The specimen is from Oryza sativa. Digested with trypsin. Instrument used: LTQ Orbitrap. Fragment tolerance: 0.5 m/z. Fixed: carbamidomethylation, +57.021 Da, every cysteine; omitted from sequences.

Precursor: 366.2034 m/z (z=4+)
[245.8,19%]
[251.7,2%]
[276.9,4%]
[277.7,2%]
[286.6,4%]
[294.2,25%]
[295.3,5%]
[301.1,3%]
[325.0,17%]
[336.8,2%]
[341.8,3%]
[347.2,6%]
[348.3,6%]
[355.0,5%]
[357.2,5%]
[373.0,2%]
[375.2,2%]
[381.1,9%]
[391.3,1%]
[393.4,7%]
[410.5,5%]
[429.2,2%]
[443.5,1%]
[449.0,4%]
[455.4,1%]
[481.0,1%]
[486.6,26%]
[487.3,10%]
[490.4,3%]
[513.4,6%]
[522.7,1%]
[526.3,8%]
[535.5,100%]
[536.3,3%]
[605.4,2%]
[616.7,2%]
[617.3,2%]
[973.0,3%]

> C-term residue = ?
Lysine, i.e. K.

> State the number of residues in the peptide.
Length: 13 residues.

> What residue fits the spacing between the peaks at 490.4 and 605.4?
Peak-to-peak difference 115.0; matches aspartate (D), residue mass 115.0.

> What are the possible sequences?
1. VGHALHELDPVFK (98%)

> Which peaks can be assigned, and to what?
mz,ion
393.4,y3
490.4,y4
245.8,y4^2
605.4,y5
373.0,b7^2
486.6,b9^2
325.0,b9^3
535.5,b10^2
375.2,y3-H2O
347.2,b4-H2O
526.3,b10-H2O^2
294.2,y2 or b3

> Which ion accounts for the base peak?
The annotation at m/z 535.5 is b10^2, which stands for the first 10 residues (VGHALHELDP), charge 2+.

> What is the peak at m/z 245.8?
Ion y4^2 is the peak at m/z 245.8: the last 4 residues (PVFK), charge 2+.

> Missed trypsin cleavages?
Count: 0.